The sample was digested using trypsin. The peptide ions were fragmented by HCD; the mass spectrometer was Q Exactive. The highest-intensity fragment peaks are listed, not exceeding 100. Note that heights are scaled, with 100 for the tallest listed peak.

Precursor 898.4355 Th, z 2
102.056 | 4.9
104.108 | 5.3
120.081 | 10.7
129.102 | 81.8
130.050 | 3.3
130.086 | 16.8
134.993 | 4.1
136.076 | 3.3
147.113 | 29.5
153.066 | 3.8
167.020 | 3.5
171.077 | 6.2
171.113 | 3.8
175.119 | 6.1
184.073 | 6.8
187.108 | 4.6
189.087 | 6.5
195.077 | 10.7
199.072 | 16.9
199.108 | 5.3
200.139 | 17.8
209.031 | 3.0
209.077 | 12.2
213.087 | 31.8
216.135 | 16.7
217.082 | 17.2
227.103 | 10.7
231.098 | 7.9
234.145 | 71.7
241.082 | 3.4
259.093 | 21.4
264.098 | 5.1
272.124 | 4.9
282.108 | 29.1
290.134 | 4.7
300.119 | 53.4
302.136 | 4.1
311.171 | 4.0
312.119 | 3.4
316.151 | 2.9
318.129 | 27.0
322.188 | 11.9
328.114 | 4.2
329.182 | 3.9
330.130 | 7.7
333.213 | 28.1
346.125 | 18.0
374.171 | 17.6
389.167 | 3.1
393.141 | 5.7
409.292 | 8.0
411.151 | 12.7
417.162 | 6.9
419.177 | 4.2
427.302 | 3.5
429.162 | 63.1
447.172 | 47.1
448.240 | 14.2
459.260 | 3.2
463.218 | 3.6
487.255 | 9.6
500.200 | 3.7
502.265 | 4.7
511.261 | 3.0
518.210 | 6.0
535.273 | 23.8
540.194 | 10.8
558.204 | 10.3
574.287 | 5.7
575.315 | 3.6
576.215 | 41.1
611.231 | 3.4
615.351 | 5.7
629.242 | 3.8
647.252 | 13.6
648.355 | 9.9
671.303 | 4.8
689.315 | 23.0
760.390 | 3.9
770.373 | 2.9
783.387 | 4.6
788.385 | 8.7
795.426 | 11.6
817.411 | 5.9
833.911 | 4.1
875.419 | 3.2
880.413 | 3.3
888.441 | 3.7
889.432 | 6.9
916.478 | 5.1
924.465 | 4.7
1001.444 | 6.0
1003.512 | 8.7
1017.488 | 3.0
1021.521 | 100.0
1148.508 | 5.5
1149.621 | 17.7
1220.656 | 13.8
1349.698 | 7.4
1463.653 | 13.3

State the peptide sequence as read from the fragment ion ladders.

Precursor m/z 898.4355, charge 2+, neutral mass 1794.856 Da.

y fragments, read from the C-terminus, starting with one water and one proton (19.018):
y1 147.113: +128.095 = K
y2 234.145: +87.032 = S
y3 333.213: +99.068 = V
y4 448.240: +115.027 = D
y5 535.273: +87.033 = S
y6 648.355: +113.082 = L/I
y7 795.426: +147.071 = F
y8 924.465: +129.039 = E
y9 1021.521: +97.056 = P
y10 1149.621: +128.100 = K
y11 1220.656: +71.035 = A
y12 1349.698: +129.042 = E
From the last y ion to the whole peptide (MH+): 446.17 = an open gap

b-ion ladder, read starting at the N-terminus, from a single proton (1.007):
b1 130.050: +129.043 = perhaps E
b2 231.098: +101.048 = T
b3 318.129: +87.031 = S
b4 447.172: +129.043 = E
b5 576.215: +129.043 = E
b6 647.252: +71.037 = A
b? 1001.444: +354.192 = an open gap
b? 1148.508: +147.064 = F
b? 1463.653: +315.145 = an open gap
What is left from the last b ion to MH+ less water: 314.20 = an open gap

Putting the steps together: {129.043}TSEEAKPEFLSDVSK. This is not a full sequence. Leu and Ile weigh the same, so both are written L.

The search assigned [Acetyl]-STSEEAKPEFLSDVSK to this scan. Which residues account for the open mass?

[Acetyl]-S weighs 129.043, for the gap of 129.043.
Whole peptide: calculated 1794.852 Da, measured 1794.856.

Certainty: 99%
Matched peaks:
- 147.113: y1
- 234.145: y2
- 333.213: y3
- 448.240: y4
- 535.273: y5
- 648.355: y6
- 795.426: y7
- 924.465: y8
- 1021.521: y9
- 511.261: y9^2+
- 1149.621: y10
- 575.315: y10^2+
- 1220.656: y11
- 1349.698: y12
- 783.387: y14^2+
- 833.911: y15^2+
- 130.050: b1
- 231.098: b2
- 318.129: b3
- 447.172: b4
- 576.215: b5
- 647.252: b6
- 1001.444: b9
- 1148.508: b10
- 1463.653: b13
- 129.102: y1-H2O
- 130.086: y1-NH3
- 216.135: y2-H2O
- 1003.512: y9-H2O
- 213.087: b2-H2O
- 300.119: b3-H2O
- 429.162: b4-H2O
- 558.204: b5-H2O
- 629.242: b6-H2O
- 102.056: a1
- 290.134: a3
- 419.177: a4
- 889.432: prec-H2O^2+
- 171.077: internal TS-H2O
- 187.108: internal VS
- 189.087: internal TS
- 199.072: internal SE-H2O
- 199.108: internal PE-CO
- 200.139: internal AK
- 217.082: internal SE
- 227.103: internal PE
- 241.082: internal EE-H2O
- 259.093: internal EE
- 302.136: internal SDV
- 311.171: internal EAK-H2O
- 312.119: internal EEA-H2O
- 316.151: internal LSD
- 328.114: internal SEE-H2O
- 329.182: internal EAK
- 330.130: internal EEA
- 346.125: internal SEE
- 374.171: internal PEF
- 389.167: internal SDVS
- 417.162: internal SEEA
- 463.218: internal FLSD
- 487.255: internal PEFL
- 502.265: internal KPEF
- 574.287: internal PEFLS
- 689.315: internal PEFLSD
- 120.081: F immonium